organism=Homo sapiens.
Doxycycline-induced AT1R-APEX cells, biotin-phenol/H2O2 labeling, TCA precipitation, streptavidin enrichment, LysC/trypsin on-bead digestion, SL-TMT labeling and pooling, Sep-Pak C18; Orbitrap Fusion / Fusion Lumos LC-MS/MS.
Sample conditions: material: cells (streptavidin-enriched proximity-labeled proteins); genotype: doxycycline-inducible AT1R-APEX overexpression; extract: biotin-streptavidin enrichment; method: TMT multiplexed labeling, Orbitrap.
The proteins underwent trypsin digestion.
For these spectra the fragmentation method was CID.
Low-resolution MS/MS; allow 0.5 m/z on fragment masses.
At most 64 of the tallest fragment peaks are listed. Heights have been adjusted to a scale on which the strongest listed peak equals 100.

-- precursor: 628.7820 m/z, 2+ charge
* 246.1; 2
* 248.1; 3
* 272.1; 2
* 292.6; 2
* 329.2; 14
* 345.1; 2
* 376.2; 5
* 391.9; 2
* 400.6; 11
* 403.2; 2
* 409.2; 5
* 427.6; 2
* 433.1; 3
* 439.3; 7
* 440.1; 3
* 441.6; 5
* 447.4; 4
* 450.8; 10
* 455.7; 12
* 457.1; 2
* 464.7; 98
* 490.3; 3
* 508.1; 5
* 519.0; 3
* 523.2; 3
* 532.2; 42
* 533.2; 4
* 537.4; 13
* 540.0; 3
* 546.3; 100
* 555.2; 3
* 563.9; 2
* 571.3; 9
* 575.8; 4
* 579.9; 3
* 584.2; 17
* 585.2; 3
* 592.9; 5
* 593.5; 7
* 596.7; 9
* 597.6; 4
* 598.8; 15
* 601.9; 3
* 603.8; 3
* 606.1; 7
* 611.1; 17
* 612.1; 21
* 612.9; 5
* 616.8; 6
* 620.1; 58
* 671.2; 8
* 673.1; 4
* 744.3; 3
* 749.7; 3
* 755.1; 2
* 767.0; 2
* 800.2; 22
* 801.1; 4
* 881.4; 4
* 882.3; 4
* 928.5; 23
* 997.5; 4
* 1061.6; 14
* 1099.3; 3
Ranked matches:
- [+229.1629]-C[+57.0215]GHSEQYF: 0.98
Theoretical neutral mass: 1255.5495 Da
Error: -0.0 ppm
Backbone bonds with an ion: 5 of 7
Protein's organism: Homo sapiens
Termini: one end was not made by the enzyme
Assigned peaks: 329.2 y2, 400.6 b5^2, 457.1 y3, 464.7 b6^2, 546.3 b7^2, 584.2 b3, 585.2 b3 M+1, 620.1 parent-H2O^2, 671.2 b4, 673.1 y5, 800.2 b5, 801.1 b5 M+1, 928.5 b6